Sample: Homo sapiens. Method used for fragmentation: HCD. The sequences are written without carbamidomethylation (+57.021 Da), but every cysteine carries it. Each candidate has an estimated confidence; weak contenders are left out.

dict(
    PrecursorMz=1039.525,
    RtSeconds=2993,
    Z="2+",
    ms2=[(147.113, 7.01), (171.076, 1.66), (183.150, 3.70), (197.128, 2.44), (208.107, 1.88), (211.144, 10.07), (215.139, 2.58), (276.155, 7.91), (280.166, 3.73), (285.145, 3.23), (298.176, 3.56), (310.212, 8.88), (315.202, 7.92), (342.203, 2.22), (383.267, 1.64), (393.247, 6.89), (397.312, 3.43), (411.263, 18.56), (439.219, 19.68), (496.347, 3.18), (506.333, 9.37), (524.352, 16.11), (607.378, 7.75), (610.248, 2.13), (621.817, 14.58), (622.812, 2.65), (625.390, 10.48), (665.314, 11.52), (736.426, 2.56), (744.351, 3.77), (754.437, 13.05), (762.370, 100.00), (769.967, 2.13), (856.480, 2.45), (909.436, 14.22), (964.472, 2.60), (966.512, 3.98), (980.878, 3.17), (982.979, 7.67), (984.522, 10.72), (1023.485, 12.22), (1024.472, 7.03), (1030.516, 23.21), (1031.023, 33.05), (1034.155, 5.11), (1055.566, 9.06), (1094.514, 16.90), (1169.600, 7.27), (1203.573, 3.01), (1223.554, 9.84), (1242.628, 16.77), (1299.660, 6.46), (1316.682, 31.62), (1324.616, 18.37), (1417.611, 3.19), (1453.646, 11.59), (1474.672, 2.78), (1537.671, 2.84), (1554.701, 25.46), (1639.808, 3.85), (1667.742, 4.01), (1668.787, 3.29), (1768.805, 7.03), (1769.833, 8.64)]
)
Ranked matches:
  LPVTLTETEANFPPEYEK (prob. 99%)
Modified residues: none; Molecular formula: C95H144N20O32; Calculated mass: 2077.0256 Da; Precursor neutral mass: 2077.035 Da; Order taken from the database: P14-E15
Ions assigned:
- 147.11: y1
- 183.15: a2
- 197.13: int PV
- 211.14: b2
- 215.14: int TL
- 276.16: y2
- 280.17: int PVT-H2O
- 298.18: int PVT
- 310.21: b3
- 383.27: a4
- 393.25: b4-H2O
- 411.26: b4
- 439.22: y3
- 496.35: a5
- 506.33: b5-H2O
- 524.35: b5
- 607.38: b6-H2O
- 625.39: b6
- 665.31: y5
- 736.43: b7-H2O
- 744.35: y6-H2O
- 754.44: b7
- 762.37: y6
- 909.44: y7
- 966.51: b9-H2O
- 982.98: y17++
- 984.52: b9
- 1023.49: y8
- 1030.52: prec-H2O++
- 1031.02: prec-NH3++
- 1055.57: b10
- 1094.51: y9
- 1169.60: b11
- 1223.55: y10
- 1299.66: b12-NH3
- 1316.68: b12
- 1324.62: y11
- 1453.65: y12
- 1537.67: y13-NH3
- 1554.70: y13
- 1639.81: b15
- 1768.81: y15